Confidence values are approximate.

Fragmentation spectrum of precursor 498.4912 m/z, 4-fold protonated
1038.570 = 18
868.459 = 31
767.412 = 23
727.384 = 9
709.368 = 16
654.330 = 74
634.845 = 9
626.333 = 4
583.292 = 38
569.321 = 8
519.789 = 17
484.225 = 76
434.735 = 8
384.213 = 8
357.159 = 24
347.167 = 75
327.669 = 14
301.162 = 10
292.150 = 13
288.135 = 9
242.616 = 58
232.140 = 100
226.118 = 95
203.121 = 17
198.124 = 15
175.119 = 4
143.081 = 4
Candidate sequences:
#1 QQFPDSETRRYVHDGR: fairly high
Mods: none | Elemental formula: C84H127N29O28 | Theoretical neutral mass: 1989.9405 Da | Precursor error: -2.4 ppm | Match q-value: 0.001
Matched peaks:
m/z 175.119: y_1
m/z 232.140: y_2
m/z 347.167: y_3
m/z 484.225: y_4
m/z 242.616: y_4^2
m/z 583.292: y_5
m/z 292.150: y_5^2

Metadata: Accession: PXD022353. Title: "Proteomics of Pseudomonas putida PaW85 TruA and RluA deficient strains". The sample material stems from Pseudomonas putida KT2440. Experimental condition: strain: PaW85 (KT2440 isogenic); material: whole cells; genotype: truA deletion; medium: M9 glucose + casamino acids; time: mid-log phase. The enzyme used for digestion was trypsin. MS instrument: LTQ Orbitrap XL.